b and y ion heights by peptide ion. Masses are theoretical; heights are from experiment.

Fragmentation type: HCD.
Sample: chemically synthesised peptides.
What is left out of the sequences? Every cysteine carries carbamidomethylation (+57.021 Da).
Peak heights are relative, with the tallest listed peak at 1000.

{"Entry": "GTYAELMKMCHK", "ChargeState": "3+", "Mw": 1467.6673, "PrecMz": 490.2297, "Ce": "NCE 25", "data": {"147.113": [20, "y1"], "159.076": [160, "b2"], "417.693": [20, "y6(2+)"], "444.202": [10, "y3"], "474.235": [60, "y7(2+)"], "538.756": [140, "y8(2+)"], "574.275": [440, "y9(2+)"], "655.806": [1000, "y10(2+)"], "703.338": [30, "y5"], "834.378": [20, "y6"], "947.462": [10, "y7"]}}

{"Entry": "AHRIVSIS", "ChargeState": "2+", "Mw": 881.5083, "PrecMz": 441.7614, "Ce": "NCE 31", "data": {"106.050": [339, "y1"], "110.071": [48, "imm. H"], "209.103": [177, "b2"], "219.134": [129, "y2"], "239.648": [113, "b4(2+)"], "289.182": [306, "b5(2+)"], "306.166": [32, "y3"], "332.698": [855, "b6(2+)"], "365.204": [290, "b3"], "389.240": [65, "b7(2+)"], "406.243": [65, "y7(2+)"], "478.288": [242, "b4"], "577.357": [355, "b5"], "664.389": [1000, "b6"], "674.420": [210, "y6"], "777.473": [145, "b7"], "811.478": [32, "y7"]}}

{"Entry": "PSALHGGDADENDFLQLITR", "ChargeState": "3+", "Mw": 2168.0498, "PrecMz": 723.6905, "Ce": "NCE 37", "data": {"175.119": [650, "y1"], "185.092": [250, "b2"], "256.129": [100, "b3"], "276.167": [250, "y2"], "368.175": [80, "b8(2+)"], "389.251": [340, "y3"], "461.207": [300, "b10(2+)"], "502.335": [700, "y4"], "506.272": [290, "b5"], "630.393": [1000, "y5"], "640.263": [460, "b13(2+)"], "735.342": [240, "b8"], "743.477": [870, "y6"], "806.379": [80, "b9"], "890.546": [490, "y7"], "921.406": [350, "b10"], "1005.573": [290, "y8"], "1119.616": [220, "y9"], "1279.519": [130, "b13"]}}

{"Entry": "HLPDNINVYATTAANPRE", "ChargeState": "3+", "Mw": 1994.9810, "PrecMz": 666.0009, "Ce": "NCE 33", "data": {"148.060": [500, "y1"], "251.150": [717, "b2"], "304.162": [65, "y2"], "345.682": [196, "b6(2+)"], "379.693": [43, "y7(2+)"], "401.214": [478, "y3"], "402.704": [261, "b7(2+)"], "452.238": [435, "b8(2+)"], "463.230": [87, "b4"], "515.257": [391, "y4"], "533.769": [130, "b9(2+)"], "569.288": [87, "b10(2+)"], "577.273": [696, "b5"], "586.294": [1000, "y5"], "657.331": [891, "y6"], "690.357": [435, "b6"], "758.379": [696, "y7"], "798.394": [43, "b15(2+)"], "804.400": [1000, "b7"], "859.427": [804, "y8"], "903.468": [870, "b8"], "930.464": [609, "y9"], "1066.532": [87, "b9"], "1093.527": [370, "y10"], "1137.569": [87, "b10"], "1192.596": [65, "y11"]}}